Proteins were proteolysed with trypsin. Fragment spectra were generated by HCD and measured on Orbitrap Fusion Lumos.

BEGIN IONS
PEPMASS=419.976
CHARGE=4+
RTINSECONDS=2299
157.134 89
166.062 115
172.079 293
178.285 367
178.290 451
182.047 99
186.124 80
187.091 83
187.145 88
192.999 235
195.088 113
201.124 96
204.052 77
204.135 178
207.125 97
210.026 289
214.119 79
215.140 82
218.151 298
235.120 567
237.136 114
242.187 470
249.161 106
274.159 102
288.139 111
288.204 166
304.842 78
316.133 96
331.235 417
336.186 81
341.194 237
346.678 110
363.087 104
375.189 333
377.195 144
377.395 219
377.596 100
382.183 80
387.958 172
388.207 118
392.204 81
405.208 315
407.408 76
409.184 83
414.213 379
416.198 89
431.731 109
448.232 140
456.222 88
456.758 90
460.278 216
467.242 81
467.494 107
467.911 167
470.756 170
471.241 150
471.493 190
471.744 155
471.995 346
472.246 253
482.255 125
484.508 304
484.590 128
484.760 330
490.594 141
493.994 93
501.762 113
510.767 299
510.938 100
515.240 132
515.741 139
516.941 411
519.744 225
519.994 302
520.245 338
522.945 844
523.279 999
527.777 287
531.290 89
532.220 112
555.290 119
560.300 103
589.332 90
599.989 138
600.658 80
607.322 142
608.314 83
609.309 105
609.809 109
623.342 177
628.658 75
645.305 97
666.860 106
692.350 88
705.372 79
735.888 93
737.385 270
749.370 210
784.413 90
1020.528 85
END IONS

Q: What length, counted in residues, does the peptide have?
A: Residue count: 14.

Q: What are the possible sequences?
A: KHQFAQSLNYEIAK [99%]

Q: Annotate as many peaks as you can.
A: {"201.124": "y(2)-NH3", "218.151": "y(2)", "331.235": "y(3)", "377.195": "b(3)-NH3", "405.208": "b(7)-H2O++", "414.213": "b(7)++", "460.278": "y(4)", "470.756": "b(8)++", "520.245": "int. LNYE", "523.279": "b(4)-H2O", "527.777": "b(9)++", "609.309": "b(10)++", "609.809": "b(10)++ M+1", "623.342": "y(5)", "737.385": "y(6)"}

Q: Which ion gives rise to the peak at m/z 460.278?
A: m/z 460.278 is y(4): the last 4 residues (EIAK), charge 1+.